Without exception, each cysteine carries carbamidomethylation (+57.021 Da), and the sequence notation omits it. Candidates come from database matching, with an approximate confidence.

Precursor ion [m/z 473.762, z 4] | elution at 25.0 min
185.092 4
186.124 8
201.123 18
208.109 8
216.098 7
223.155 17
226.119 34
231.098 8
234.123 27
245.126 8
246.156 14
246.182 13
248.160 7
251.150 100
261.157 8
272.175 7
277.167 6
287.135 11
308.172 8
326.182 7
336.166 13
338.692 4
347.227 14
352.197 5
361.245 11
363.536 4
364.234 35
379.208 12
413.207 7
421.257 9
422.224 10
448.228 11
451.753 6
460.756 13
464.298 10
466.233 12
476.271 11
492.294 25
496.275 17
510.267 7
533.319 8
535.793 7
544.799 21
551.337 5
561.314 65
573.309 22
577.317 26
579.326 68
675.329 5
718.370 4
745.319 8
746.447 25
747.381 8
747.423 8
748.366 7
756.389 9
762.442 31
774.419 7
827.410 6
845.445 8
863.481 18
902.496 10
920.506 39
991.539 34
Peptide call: LHLGASPAGPAGTGKTETVK
Est. probability: 99%
Monoisotopic mass: 1891.0163 Da | Share of listed intensity explained: 75% | Bonds covered: 16 of 19 | Source protein: Dynein heavy chain (LMXM_28_2880, E9B0B0) | Species: Leishmania mexicana | Measured neutral mass: 1891.019 Da | Order not fixed by the main ion series: L1-H2, G14-K15, V19-K20
Peak annotations:
ion	m/z
y2 +VK	246.182
y3 +T	347.227
y4 +E	476.271
y5 +T	577.317
y7 +GK	762.442
y8 +T	863.481
y9 +G	920.506
y9++	460.756
y10 +A	991.539
y10++	496.275
y11++ +P	544.799
y11+++	363.536
y12++ +G	573.309
y17+++	510.267
b2 +LH	251.150
b3 +L	364.234
b4 +G	421.257
b5 +A	492.294
b6 +S	579.326
b7++ +P	338.692
b8 +A	747.423
y9-H2O	902.496
y9-H2O++	451.753
y11-H2O++	535.793
y17-NH3++	756.389
b6-H2O	561.314
a2	223.155
a5	464.298
int. SP	185.092
int. GK	186.124
int. TV	201.123
int. GAS	216.098
int. PAG	226.119
int. TE	231.098
int. AGTG	287.135
int. HLG	308.172
int. HLGA	379.208

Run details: The analysed material came from Leishmania mexicana MHOM/GT/2001/U1103. Conditions of this sample: strain: MHOM/GT/2001/U1103 Cas9 T7; material: flagellar skeletons (axonemes) of promastigotes; genotype: parental (Cas9 T7); extract: detergent- and salt-insoluble flagellar skeleton fraction. Proteins were cut into peptides with trypsin. Instrument: Q Exactive (fragmentation by HCD).